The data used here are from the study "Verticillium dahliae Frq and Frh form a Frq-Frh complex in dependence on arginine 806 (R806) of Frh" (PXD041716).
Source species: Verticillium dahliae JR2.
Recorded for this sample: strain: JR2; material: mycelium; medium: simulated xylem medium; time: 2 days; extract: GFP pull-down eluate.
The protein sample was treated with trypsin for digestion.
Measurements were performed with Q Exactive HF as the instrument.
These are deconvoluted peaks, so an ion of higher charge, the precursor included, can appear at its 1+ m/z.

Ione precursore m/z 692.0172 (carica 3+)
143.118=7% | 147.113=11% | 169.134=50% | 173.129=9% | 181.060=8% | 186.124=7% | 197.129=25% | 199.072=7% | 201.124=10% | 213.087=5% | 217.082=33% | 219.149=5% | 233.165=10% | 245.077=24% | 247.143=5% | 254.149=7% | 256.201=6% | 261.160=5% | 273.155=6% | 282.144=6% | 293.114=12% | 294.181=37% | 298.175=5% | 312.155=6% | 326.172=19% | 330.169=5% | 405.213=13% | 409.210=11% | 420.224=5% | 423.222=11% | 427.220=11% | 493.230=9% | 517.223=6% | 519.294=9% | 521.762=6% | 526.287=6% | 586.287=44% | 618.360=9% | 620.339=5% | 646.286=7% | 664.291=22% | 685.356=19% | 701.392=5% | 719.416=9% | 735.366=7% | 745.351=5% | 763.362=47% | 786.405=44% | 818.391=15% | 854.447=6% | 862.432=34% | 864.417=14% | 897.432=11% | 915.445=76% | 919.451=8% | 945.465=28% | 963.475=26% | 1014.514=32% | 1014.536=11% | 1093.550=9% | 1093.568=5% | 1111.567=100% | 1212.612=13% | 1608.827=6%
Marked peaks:
m/z 1111.567: y9
m/z 915.445: y7
m/z 169.134: PV-CO internal
m/z 763.362: b7
m/z 586.287: y4
m/z 786.405: y6
m/z 294.181: y2
m/z 862.432: b8
m/z 217.082: a2
m/z 1014.514: y8
m/z 945.465: b9-H2O
m/z 963.475: b9
m/z 197.129: PV internal
m/z 245.077: b2
m/z 664.291: b6
m/z 685.356: y5
m/z 326.172: PVE internal
m/z 405.213: y3-H2O
m/z 1212.612: y10
m/z 293.114: YE internal
m/z 897.432: y7-H2O
m/z 147.113: y1
m/z 423.222: y3
m/z 427.220: TPVE internal
m/z 201.124: VT internal
m/z 1093.550: y9-H2O
m/z 173.129: VT-CO internal
m/z 493.230: ETVY internal
m/z 186.124: GK internal
m/z 735.366: a7
m/z 646.286: b6-H2O
m/z 517.223: b5
m/z 312.155: VET-H2O internal
m/z 273.155: SGK internal
m/z 526.287: PVETV internal
m/z 521.762: b10-H2O^2
m/z 298.175: VTP internal
m/z 330.169: VET internal
m/z 247.143: FV internal
m/z 420.224: SGKF internal
m/z 219.149: FV-CO internal
m/z 745.351: b7-H2O
Proposed peptide: DESGKFVVTPVETVYEFK
Probability: 99%
Modifications: none
Elemental formula: C96H144N20O31
Theoretical neutral mass: 2073.0306 Da
Matched intensity: 83%
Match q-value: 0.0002
Neutral mass: 2073.030 Da
Stretches of unproven order: D1-E2, S3-K5